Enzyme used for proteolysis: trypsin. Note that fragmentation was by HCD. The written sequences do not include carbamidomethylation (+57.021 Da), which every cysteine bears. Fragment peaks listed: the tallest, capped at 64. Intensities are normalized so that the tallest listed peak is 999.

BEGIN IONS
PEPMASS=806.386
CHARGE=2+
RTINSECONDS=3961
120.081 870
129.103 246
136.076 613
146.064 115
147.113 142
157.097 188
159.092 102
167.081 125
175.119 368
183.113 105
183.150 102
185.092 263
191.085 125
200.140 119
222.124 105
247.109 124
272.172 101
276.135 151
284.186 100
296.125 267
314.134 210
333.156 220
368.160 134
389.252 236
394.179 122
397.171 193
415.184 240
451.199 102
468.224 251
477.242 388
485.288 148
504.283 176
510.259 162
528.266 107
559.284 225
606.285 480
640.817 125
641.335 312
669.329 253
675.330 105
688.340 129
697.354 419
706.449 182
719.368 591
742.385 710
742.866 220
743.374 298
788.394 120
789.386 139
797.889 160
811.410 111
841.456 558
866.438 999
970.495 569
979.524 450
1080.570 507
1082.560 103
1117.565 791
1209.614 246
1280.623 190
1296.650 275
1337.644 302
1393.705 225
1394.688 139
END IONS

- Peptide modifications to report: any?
  Nope.

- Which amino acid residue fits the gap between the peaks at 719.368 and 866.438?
  Observed 147.070, residue mass 147.068, matched to phenylalanine (F).

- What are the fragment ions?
  175.119 y1, 477.242 y4, 606.285 y5, 719.368 y6, 866.438 y7, 979.524 y8, 1080.570 y9, 1209.614 y10, 1296.650 y11, 1393.705 y12, 697.354 y12²⁺, 191.085 a2, 296.125 internal PSE-H2O, 314.134 internal PSE, 415.184 internal PSET, 528.266 internal PSETL, 120.081 imm. F

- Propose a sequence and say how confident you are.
  MSPSETLFLESTNR
How sure: 0.99